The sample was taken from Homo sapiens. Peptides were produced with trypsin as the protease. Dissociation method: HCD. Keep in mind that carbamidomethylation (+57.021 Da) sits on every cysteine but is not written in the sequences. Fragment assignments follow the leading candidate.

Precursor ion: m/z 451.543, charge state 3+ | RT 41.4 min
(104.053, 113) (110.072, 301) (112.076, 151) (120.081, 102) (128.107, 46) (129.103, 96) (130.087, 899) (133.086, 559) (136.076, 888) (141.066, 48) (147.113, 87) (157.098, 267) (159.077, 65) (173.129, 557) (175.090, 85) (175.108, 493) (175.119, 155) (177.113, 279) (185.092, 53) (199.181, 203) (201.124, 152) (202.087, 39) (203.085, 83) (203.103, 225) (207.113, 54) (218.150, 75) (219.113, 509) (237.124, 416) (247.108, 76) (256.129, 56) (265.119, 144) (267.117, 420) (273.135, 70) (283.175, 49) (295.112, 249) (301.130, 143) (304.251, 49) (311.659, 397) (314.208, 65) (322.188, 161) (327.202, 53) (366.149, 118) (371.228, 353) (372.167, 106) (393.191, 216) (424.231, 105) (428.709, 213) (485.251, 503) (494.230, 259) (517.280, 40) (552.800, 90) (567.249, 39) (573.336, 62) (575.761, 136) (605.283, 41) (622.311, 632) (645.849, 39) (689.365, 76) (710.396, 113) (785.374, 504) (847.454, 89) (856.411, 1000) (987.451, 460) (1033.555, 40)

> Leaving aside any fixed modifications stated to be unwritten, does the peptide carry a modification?
Modifications to report: none.

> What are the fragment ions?
856.41 [y6] | 136.08 [Imm-Y] | 622.31 [y4] | 785.37 [y5] | 485.25 [y3] | 175.11 [a2] | 987.45 [y7] | 267.12 [internal YM-CO] | 237.12 [internal TY-CO] | 311.66 [y4++] | 110.07 [Imm-H] | 494.23 [y7++] | 295.11 [internal YM] | 203.10 [b2] | 393.19 [y5++] | 428.71 [y6++] | 322.19 [y2] | 175.12 [y1] | 265.12 [internal TY] | 301.13 [internal YH] | 575.76 [y8++] | 366.15 [internal YMA] | 104.05 [Imm-M] | 372.17 [internal AYH] | 120.08 [Imm-F] | 175.09 [internal MA-CO] | 203.09 [internal MA] | 247.11 [internal TY-H2O] | 273.14 [internal YH-CO] | 185.09 [b2-H2O] | 605.28 [y4-NH3] | 567.25 [y8-NH3++]

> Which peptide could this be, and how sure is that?
TTYMAYHYFR - 99%